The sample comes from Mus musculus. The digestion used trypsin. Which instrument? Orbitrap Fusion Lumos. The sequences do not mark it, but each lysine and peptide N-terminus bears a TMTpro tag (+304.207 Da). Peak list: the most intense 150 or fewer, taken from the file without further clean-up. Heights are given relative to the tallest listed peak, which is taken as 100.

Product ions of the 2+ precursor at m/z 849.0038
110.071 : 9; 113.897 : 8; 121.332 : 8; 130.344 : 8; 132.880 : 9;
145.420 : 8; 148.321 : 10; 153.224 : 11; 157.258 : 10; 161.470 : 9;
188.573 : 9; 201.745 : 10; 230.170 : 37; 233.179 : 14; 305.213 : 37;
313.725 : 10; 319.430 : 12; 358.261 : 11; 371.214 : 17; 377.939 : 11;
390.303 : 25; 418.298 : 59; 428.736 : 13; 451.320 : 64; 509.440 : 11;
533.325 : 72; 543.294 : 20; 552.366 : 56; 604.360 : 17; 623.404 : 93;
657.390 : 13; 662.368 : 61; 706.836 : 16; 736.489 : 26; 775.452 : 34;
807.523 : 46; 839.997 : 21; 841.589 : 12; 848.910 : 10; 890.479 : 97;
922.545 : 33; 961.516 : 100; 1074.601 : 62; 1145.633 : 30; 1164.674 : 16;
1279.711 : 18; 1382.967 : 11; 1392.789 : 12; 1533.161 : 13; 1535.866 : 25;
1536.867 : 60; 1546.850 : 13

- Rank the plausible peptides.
  IDEIDAIATK
Confidence: secure, 99%
Other candidates: none in contention

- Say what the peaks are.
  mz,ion
961.516,b_6
890.479,b_5
623.404,y_3
533.325,b_2
451.320,y_1
1074.601,b_7
662.368,b_3
418.298,b_1
552.366,y_2
807.523,y_5
305.213,tag ion
775.452,b_4
922.545,y_6
1145.633,b_8
736.489,y_4
390.303,a_1
839.997,prec-H2O^2+
1279.711,y_9
1164.674,y_8

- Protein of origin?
  26S proteasome regulatory subunit 6B (Psmc4, P54775), residues 264 to 273.

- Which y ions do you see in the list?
  y1, y2, y3, y4, y5, y6, y8 and y9.

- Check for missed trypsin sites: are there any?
  Missed sites: 0.

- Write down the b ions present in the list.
  b1, b2, b3, b4, b5, b6, b7 and b8.